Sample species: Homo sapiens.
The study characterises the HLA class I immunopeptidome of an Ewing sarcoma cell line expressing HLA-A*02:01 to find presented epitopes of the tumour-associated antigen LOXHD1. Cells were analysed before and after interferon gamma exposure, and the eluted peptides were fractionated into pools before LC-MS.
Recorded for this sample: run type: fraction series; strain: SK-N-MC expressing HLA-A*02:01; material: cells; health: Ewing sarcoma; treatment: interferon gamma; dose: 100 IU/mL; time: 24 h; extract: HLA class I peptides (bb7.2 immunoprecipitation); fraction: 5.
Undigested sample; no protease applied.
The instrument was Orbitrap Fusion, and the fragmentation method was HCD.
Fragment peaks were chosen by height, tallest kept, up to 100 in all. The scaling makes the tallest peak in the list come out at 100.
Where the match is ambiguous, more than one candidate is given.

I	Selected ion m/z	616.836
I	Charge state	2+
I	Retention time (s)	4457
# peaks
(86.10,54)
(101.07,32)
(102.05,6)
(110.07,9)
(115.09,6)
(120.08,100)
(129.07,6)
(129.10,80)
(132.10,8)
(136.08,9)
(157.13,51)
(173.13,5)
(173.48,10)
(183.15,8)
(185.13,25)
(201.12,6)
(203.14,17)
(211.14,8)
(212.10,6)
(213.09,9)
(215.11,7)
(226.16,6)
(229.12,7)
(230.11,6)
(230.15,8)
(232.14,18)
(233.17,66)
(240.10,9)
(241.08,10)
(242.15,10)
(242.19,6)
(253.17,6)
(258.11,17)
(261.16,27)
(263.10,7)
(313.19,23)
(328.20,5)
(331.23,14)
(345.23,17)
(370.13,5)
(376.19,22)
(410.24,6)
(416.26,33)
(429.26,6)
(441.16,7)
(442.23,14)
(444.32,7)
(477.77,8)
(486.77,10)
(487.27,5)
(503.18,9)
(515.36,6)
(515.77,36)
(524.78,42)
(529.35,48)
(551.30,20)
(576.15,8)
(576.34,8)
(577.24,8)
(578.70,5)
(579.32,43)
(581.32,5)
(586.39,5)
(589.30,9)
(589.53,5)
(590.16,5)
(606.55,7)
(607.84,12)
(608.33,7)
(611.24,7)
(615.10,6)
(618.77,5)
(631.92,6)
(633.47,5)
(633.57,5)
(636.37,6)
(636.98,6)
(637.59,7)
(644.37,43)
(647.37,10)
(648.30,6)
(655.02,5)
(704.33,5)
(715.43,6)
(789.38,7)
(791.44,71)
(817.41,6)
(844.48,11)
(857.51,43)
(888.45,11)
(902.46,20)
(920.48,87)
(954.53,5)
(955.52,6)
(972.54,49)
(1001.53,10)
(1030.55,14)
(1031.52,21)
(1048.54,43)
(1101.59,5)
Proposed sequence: ALQEFDLALRG
How sure: almost certain
Runners-up: none in contention
Modifications: none; Calculated mass: 1231.6561 Da; Cleavages seen: 10 of 10; Protein: Probable ATP-dependent RNA helicase DDX27 (DDX27, Q96GQ7); Species: Homo sapiens; Measured neutral mass: 1231.657 Da; Order taken from the database: none
Fragment ions: 86.10 [Imm-L/I], 101.07 [Imm-Q], 102.05 [Imm-E], 120.08 [Imm-F], 157.13 [a(2)], 185.13 [b(2)], 201.12 [DL-CO internal], 215.11 [y(2)-NH3], 229.12 [DL internal], 230.11 [QE-CO internal], 232.14 [y(2)], 240.10 [QE-H2O internal], 242.15 [LQ internal], 258.11 [QE internal], 263.10 [FD internal], 313.19 [b(3)], 328.20 [y(3)-NH3], 345.23 [y(3)], 376.19 [FDL internal], 416.26 [y(4)], 442.23 [b(4)], 515.77 [y(9)-H2O++], 524.78 [y(9)++], 529.35 [y(5)], 579.32 [b(10)++], 581.32 [y(10)++], 589.30 [b(5)], 644.37 [y(6)], 704.33 [b(6)], 791.44 [y(7)], 817.41 [b(7)], 888.45 [b(8)], 920.48 [y(8)], 1001.53 [b(9)], 1031.52 [y(9)-NH3], 1048.54 [y(9)]